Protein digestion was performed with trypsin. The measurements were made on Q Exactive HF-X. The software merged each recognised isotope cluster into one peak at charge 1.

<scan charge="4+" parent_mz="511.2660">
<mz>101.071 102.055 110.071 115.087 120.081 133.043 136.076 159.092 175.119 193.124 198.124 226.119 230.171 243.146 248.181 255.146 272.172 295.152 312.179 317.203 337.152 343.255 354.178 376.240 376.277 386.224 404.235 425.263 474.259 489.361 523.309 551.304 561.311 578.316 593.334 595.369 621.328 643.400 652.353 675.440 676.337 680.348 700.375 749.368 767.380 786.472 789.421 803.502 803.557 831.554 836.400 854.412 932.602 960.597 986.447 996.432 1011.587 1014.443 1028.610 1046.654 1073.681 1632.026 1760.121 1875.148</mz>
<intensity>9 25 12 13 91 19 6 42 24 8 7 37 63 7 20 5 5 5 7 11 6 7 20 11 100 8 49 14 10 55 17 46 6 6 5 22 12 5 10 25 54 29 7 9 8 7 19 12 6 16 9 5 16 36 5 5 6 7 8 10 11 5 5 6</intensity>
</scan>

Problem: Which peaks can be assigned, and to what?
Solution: 376.277: y1 +K[TMT6plex], 489.361: y2 +I, 675.440: y3 +W, 803.502: y4 +Q, 1028.610: y6 +PQ, 317.203: b1 +[TMT6plex]-S, 404.235: b2 +S, 551.304: b3 +F, 680.348: b4 +E, 767.380: b5 +S, 854.412: b6 +S, 1014.443: b7 +C[Carbamidomethyl], 786.472: y4-NH3, 1011.587: y6-NH3, 386.224: b2-H2O, 749.368: b5-H2O, 836.400: b6-H2O, 996.432: b7-H2O, 376.240: a2, 523.309: a3, 652.353: a4, 986.447: a7, 198.124: internal PQ-CO, 226.119: internal PQ, 354.178: internal PQQ, 101.071: imm. Q, 102.055: imm. E, 120.081: imm. F, 133.043: imm. C(cam), 159.092: imm. W, 230.171: whole tag

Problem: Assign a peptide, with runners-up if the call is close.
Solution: [TMT6plex]-SSFESSC[Carbamidomethyl]PQQWIK[TMT6plex]
ID confidence: almost certain

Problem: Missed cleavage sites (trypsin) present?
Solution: Zero missed sites.